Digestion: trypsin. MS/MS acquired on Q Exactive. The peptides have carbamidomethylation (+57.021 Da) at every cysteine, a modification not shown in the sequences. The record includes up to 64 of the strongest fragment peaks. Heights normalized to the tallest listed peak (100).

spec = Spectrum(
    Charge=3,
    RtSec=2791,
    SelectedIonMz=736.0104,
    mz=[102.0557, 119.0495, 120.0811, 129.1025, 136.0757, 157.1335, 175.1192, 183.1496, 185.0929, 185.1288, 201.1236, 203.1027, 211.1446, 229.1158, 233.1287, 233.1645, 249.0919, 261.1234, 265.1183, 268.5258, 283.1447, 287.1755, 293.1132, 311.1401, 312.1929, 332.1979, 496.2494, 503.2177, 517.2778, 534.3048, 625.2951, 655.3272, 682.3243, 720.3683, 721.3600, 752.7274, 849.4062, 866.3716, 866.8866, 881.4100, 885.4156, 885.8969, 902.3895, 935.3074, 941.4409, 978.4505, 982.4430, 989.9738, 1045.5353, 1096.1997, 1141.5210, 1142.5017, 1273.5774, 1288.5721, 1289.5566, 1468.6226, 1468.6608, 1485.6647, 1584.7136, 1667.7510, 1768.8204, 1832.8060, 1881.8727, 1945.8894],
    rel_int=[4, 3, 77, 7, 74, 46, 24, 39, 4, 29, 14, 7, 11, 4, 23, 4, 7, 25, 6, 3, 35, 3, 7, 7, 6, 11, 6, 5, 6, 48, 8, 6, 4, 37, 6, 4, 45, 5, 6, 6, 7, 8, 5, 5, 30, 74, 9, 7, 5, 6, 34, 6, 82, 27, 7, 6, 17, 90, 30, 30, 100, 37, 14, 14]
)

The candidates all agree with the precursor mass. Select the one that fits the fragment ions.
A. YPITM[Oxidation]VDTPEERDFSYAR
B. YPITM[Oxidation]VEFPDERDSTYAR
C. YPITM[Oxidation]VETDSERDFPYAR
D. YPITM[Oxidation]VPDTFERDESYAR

D fits best. Compare the matched b and y ions: 9 for A, 8 for B, 8 for C and 11 for D.

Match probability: 99%
Assigned peaks: 102.06 = immonium E | 120.08 = immonium F | 136.08 = immonium Y | 175.12 = y1 | 233.13 = a2 | 261.12 = b2 | 312.19 = int(PIT) | 496.25 = y4 | 625.30 = y5 | 721.36 = b6 | 866.37 = y14(2+) | 1273.58 = y10 | 1468.62 = y12-NH3 | 1485.66 = y12 | 1584.71 = y13 | 1667.75 = y14-CH4SO | 1768.82 = y15-CH4SO | 1832.81 = y15 | 1945.89 = y16